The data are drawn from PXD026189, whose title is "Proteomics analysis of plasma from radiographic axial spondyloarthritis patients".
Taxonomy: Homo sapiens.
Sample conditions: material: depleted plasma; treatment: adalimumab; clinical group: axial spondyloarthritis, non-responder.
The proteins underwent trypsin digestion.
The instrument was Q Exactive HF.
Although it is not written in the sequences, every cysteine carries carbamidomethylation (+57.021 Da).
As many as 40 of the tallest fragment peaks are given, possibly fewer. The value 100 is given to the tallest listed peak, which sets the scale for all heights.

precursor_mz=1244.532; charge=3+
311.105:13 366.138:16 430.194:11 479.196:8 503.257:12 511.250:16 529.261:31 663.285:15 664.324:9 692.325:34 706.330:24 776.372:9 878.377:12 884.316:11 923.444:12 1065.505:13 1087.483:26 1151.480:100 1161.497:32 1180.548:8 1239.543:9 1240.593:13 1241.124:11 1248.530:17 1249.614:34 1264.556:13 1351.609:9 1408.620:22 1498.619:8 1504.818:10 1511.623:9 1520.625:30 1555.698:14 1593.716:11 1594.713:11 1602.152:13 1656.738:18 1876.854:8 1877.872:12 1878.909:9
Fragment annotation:
| m/z | ion |
|---|---|
| 706.33 | y6 |
| 878.38 | y8 +GD |
| 1161.50 | y11 +PGE |
| 1248.53 | y12 +S |
| 1520.63 | y27^2 |
| 1602.15 | y28^2 +Y |
| 430.19 | b4 |
| 529.26 | b5 +V |
| 692.33 | b6 +Y |
| 1511.62 | y27-18^2 |
| 511.25 | b5-18 |
Ranking:
* ADDKVYPGEQYTYMLLATEEQSPGEGDGNCVTR and a calcium ion in place of two protons (+37.947 Da), position not fixed by the fragments | 0.40